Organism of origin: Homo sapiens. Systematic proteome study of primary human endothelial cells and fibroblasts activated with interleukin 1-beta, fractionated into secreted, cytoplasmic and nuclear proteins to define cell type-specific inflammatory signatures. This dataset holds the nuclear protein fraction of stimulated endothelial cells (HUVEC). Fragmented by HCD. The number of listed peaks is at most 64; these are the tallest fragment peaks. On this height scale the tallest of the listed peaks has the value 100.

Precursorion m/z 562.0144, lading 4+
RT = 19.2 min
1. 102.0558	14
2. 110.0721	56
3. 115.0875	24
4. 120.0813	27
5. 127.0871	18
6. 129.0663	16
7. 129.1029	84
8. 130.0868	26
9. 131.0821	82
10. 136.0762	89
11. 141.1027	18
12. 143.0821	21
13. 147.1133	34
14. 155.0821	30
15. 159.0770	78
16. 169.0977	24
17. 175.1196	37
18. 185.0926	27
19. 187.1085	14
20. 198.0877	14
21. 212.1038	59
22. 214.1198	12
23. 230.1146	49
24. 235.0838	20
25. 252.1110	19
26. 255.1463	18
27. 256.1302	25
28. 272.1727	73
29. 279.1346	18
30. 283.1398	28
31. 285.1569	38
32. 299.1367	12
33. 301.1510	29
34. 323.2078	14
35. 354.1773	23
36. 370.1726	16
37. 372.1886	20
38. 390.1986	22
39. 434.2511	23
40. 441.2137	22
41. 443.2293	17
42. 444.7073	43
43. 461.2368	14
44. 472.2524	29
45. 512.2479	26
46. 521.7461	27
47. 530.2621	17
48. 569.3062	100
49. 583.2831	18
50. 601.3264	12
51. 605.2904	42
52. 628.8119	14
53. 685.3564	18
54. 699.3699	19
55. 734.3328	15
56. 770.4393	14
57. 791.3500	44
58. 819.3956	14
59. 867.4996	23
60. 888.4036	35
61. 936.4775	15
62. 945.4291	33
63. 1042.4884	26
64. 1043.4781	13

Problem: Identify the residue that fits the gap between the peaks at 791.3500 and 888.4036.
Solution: gap=97.0536; residue=proline (P); residue mass=97.0528

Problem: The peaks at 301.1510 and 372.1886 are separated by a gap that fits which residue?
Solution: The two peaks differ by 71.0376; this matches alanine (A), residue mass 71.0371.

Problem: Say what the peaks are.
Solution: imm E = 102.0558 | internal AA-CO = 115.0875 | internal PG-CO = 127.0871 | internal AG = 129.0663 | y1-H2O+ = 129.1029 | y1-NH3+ = 130.0868 | a2+ = 131.0821 | internal AA = 143.0821 | y1+ = 147.1133 | internal PG = 155.0821 | b2+ = 159.0770 | internal SP = 185.0926 | b3-H2O+ = 212.1038 | internal AAA = 214.1198 | b3+ = 230.1146 | b4-H2O+ = 283.1398 | internal AAAA = 285.1569 | internal GSPG = 299.1367 | b4+ = 301.1510 | b5-H2O+ = 354.1773 | b5+ = 372.1886 | y4+ = 390.1986 | b6-H2O+ = 441.2137 | y5-H2O+ = 443.2293 | y10++ = 444.7073 | y5+ = 461.2368 | b7-H2O+ = 512.2479 | y12++ = 521.7461 | b7+ = 530.2621 | b8-H2O+ = 583.2831 | y7+ = 605.2904 | y8+ = 734.3328 | y9+ = 791.3500 | y10+ = 888.4036 | y11+ = 945.4291 | y12+ = 1042.4884

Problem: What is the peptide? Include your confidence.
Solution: SAAAASAAAASAASGSPGPGEGSAGGEK (99%)

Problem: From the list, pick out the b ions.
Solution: b2, b3, b4, b5 and b7.

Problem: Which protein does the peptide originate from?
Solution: Transcription intermediary factor 1-beta (TRIM28, Q13263), residues 4 to 31.